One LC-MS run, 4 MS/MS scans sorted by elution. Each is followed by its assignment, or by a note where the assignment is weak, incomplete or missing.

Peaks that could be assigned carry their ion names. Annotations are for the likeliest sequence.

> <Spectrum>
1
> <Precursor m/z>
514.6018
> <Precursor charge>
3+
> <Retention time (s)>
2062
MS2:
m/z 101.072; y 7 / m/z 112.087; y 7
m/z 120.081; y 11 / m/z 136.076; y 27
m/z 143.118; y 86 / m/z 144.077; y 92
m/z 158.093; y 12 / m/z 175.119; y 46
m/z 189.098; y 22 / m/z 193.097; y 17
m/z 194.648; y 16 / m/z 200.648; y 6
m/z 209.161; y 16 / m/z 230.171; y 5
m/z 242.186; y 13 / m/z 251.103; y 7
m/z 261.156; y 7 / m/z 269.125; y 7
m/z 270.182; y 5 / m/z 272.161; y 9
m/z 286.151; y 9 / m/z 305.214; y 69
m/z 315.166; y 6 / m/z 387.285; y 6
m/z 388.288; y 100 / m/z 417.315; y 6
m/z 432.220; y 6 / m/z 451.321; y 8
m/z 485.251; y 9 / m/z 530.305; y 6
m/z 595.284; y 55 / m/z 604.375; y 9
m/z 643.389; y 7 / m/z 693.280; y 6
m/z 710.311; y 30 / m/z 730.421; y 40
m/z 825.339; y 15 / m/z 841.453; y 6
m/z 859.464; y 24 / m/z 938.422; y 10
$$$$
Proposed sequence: unknown

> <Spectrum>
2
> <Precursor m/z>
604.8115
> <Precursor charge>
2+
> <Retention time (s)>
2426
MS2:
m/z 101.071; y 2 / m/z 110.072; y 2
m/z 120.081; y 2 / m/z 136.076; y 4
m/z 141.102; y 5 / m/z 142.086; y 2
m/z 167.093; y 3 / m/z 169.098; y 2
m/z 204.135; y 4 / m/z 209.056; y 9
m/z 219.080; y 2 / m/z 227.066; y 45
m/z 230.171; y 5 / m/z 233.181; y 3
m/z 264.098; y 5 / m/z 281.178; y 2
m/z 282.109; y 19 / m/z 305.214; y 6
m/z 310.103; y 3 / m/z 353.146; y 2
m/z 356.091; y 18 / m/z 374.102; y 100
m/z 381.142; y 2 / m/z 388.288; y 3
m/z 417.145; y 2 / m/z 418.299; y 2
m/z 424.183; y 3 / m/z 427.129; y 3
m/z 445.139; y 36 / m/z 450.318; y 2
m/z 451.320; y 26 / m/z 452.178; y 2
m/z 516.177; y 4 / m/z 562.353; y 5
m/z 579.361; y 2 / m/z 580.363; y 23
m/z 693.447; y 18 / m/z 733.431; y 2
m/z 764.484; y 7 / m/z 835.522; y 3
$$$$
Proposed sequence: no confident match

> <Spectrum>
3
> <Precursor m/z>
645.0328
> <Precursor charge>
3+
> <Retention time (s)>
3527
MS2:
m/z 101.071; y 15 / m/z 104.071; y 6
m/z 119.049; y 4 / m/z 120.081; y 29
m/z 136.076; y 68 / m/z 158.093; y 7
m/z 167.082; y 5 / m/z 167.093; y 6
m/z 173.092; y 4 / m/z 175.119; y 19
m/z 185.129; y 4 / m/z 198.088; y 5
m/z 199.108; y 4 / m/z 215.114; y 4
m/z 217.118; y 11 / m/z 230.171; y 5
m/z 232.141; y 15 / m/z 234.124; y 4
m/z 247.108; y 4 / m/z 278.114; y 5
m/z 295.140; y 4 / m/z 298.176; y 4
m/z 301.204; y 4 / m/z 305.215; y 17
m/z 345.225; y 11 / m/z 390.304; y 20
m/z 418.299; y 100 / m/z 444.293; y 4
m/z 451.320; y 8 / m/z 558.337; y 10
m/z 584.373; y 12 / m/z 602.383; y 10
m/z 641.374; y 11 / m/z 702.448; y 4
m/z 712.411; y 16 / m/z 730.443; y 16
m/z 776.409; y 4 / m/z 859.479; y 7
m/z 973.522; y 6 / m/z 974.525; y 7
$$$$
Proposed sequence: unassigned

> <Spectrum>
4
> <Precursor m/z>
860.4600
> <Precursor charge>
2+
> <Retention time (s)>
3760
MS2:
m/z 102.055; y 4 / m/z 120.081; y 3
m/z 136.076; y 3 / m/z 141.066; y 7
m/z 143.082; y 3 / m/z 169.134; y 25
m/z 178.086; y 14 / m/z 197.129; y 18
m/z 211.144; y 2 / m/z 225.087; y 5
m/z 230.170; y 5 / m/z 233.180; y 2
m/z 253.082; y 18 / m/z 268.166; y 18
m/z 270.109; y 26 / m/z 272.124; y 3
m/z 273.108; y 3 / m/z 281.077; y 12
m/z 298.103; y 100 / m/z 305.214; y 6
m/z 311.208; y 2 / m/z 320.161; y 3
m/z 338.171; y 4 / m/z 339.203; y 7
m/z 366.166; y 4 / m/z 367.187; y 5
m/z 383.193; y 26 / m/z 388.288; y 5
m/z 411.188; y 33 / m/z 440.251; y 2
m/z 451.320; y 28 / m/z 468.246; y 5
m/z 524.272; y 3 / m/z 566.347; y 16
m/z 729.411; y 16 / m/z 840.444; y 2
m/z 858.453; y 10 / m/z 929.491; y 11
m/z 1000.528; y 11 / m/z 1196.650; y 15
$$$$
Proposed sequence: none found

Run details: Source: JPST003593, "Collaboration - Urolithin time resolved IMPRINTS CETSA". The material is from Homo sapiens. Time-resolved IMPRINTS-CETSA was used to profile changes in protein thermal stability and abundance in HEK293 cells treated with urolithin. Cells from three biological replicates treated with DMSO or urolithin for 30 min, 2 h, 6 h and 12 h were heated and multiplexed with TMT16 labels, and each multiplex was fractionated before LC-MS. Proteins were subjected to digestion with trypsin. Note that the data were acquired on Q Exactive with HCD fragmentation.